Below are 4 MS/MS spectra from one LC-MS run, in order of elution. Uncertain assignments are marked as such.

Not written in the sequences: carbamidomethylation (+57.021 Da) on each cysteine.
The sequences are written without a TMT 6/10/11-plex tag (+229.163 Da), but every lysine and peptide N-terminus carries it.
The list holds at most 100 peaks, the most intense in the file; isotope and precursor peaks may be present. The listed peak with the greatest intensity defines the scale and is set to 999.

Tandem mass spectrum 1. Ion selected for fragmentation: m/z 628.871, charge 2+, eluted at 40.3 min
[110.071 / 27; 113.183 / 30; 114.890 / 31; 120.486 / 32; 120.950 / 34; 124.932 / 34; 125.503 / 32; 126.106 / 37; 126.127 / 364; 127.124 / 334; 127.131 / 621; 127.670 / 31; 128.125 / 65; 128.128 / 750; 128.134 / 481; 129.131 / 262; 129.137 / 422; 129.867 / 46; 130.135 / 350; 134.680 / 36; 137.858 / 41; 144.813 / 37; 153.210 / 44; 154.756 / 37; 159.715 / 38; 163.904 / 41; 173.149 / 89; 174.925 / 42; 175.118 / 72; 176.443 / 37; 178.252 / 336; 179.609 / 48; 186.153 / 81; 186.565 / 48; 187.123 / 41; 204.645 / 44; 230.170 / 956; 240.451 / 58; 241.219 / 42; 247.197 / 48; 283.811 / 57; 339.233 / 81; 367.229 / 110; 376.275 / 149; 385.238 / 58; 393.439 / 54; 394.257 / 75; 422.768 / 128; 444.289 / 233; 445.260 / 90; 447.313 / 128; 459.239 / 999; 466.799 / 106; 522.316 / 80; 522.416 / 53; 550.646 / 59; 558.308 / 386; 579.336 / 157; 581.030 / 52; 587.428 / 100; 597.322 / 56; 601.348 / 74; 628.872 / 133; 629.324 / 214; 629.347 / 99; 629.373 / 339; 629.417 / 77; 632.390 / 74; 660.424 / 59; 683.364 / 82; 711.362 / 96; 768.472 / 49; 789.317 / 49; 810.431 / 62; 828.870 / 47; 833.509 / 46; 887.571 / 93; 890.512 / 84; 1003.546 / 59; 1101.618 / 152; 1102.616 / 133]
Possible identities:
1) HTENVAK [90%]
Intensity explained: 50%
Annotation:
imm H 110.07
reporter ion 126.13
reporter ion 127.12
reporter ion 127.13
reporter ion 128.13
reporter ion 128.13
reporter ion 128.13
reporter ion 129.13
reporter ion 129.14
reporter ion 130.14
tag ion 230.17
a1 339.23
b1 367.23
y1 376.28
y2 447.31
b3 597.32
precursor 2+ 628.87
y4 660.42
a4 683.36
b4 711.36
b5 810.43
y6 890.51

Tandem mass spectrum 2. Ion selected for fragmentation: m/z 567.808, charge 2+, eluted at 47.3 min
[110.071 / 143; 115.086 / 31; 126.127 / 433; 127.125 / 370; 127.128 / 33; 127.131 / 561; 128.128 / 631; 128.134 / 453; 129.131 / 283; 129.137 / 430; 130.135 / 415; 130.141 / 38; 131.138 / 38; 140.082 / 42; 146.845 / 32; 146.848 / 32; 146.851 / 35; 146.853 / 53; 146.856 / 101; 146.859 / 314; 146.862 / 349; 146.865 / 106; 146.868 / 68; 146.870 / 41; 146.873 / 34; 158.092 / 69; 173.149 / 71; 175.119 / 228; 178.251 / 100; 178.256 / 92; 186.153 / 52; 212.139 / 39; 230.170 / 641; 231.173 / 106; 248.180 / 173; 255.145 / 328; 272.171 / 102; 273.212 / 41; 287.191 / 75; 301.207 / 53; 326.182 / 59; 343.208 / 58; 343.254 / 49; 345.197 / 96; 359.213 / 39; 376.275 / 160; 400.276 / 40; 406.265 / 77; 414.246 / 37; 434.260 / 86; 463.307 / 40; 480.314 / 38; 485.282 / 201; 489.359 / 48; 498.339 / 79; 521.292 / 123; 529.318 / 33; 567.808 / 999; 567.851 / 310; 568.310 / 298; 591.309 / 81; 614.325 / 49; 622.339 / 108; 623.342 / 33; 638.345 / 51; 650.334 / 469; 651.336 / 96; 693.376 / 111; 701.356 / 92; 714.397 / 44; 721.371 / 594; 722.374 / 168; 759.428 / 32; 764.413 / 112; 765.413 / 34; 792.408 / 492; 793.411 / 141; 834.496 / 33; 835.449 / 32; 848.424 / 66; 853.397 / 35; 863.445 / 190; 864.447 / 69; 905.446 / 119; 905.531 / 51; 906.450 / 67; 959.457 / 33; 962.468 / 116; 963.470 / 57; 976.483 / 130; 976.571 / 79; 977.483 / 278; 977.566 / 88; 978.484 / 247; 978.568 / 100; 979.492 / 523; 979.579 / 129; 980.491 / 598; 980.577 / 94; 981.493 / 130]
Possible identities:
1) GFSEAAAPR [99%]
Intensity explained: 62%
Annotation:
reporter ion 126.13
reporter ion 127.13
reporter ion 127.13
reporter ion 127.13
reporter ion 128.13
reporter ion 128.13
reporter ion 129.13
reporter ion 129.14
reporter ion 130.14
reporter ion 130.14
reporter ion 131.14
y1-NH3 158.09
y1 175.12
tag ion 230.17
tag ion isotope 231.17
y2-NH3 255.15
y2 272.17
b1 287.19
y3-NH3 326.18
y3 343.21
a2 406.27
y4 414.25
b2 434.26
y5 485.28
b3 521.29
precursor 2+ 567.81
precursor 2+ isotope 568.31
y6 614.33
a4 622.34
a4 isotope 623.34
b4 650.33
b4 isotope 651.34
a5 693.38
y7 701.36
b5 721.37
b5 isotope 722.37
a6 764.41
a6 isotope 765.41
b6 792.41
b6 isotope 793.41
a7 835.45
y8 848.42
b7 863.45
b7 isotope 864.45

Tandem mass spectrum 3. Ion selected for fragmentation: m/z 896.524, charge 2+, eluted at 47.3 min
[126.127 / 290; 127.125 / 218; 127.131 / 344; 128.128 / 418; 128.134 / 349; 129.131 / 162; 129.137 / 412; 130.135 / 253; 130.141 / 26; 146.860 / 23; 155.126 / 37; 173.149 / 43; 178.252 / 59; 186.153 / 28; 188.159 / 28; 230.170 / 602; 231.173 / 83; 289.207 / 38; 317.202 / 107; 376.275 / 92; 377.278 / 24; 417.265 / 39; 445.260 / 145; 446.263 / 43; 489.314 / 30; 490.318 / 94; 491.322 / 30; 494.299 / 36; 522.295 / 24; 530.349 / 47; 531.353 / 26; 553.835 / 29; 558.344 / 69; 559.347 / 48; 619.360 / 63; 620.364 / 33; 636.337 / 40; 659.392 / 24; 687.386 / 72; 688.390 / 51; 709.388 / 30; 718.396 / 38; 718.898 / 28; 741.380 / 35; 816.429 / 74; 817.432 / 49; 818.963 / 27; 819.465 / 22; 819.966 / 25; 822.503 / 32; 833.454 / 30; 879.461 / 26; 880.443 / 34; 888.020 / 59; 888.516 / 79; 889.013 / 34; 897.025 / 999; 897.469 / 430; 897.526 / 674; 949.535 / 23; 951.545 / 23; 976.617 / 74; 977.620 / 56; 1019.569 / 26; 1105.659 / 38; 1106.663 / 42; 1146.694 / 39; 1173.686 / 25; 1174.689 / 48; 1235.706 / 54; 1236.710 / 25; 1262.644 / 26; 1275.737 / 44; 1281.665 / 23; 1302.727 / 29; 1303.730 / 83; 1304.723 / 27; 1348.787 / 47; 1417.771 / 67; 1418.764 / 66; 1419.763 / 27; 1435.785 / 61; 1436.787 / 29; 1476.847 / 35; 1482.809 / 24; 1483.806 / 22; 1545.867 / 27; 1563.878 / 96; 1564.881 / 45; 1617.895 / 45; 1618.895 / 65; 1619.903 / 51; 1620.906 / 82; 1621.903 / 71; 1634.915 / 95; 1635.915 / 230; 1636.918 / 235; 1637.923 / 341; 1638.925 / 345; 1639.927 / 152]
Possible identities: unknown

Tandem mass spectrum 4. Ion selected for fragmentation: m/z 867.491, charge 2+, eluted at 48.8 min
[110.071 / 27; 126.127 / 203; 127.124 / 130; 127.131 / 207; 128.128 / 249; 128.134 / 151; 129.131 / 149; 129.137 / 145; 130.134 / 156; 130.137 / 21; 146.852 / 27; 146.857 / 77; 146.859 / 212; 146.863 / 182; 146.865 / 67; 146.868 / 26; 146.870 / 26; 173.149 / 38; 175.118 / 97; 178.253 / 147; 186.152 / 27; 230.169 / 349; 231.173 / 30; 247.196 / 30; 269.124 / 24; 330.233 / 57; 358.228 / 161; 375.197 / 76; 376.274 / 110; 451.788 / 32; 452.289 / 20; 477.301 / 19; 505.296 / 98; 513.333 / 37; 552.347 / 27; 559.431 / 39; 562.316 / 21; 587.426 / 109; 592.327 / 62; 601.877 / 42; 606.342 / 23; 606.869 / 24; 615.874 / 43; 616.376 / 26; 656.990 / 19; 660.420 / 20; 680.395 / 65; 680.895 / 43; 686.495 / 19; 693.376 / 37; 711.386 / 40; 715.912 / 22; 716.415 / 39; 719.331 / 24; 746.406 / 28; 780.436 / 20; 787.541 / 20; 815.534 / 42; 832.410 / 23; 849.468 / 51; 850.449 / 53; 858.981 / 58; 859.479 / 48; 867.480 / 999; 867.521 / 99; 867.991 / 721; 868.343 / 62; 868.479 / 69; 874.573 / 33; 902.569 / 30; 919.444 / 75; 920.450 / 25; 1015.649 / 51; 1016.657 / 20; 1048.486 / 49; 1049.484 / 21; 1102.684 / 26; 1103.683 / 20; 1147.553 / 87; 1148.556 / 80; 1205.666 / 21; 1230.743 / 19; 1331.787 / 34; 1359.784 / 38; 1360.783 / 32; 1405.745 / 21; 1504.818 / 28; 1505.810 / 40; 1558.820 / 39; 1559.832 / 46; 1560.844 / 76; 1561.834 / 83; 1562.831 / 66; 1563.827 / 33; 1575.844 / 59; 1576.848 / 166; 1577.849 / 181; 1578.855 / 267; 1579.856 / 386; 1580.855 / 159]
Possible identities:
1) KVESLSQEAER [99%]
Intensity explained: 57%
Annotation:
reporter ion 126.13
reporter ion 127.12
reporter ion 127.13
reporter ion 128.13
reporter ion 128.13
reporter ion 129.13
reporter ion 129.14
reporter ion 130.13
reporter ion 130.14
y1 175.12
tag ion 230.17
tag ion isotope 231.17
y3 375.20
a1 559.43
b1 587.43
b7-H2O 2+ 606.87
b7 2+ 615.87
b7 2+ isotope 616.38
b8 2+ 680.40
b8 2+ isotope 680.90
b2 686.50
b9 2+ 715.91
y6 719.33
b10 2+ 780.44
a3 787.54
b3 815.53
y7 832.41
precursor-NH3 2+ 858.98
precursor-NH3 2+ isotope 859.48
precursor 2+ 867.48
precursor 2+ isotope 867.99
precursor 2+ 2nd isotope 868.48
a4 874.57
b4 902.57
y8 919.44
y8 isotope 920.45
b5 1015.65
b5 isotope 1016.66
y9 1048.49
y9 isotope 1049.48
b6 1102.68
b6 isotope 1103.68
y10 1147.55
y10 isotope 1148.56
b7 1230.74
a8 1331.79
b8 1359.78
b8 isotope 1360.78

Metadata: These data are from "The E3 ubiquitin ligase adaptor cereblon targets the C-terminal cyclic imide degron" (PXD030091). The study's record names Homo sapiens and Bos taurus. The study maps C-terminal cyclic imide post-translational modifications in proteins and tests whether the E3 ligase adaptor cereblon recognises them as degrons. Proteomes of tissues (red blood cells, bovine lens) and human cell lines were profiled by TMT-labelled quantitative proteomics to see how cereblon regulates these modifications globally. Sample details: strain: MM.1S; material: cultured cells; extract: tryptic peptides, high-pH reversed-phase fraction; fraction: 8. Proteolysis: trypsin. Mass spectrometer Orbitrap Fusion Lumos, fragmentation HCD.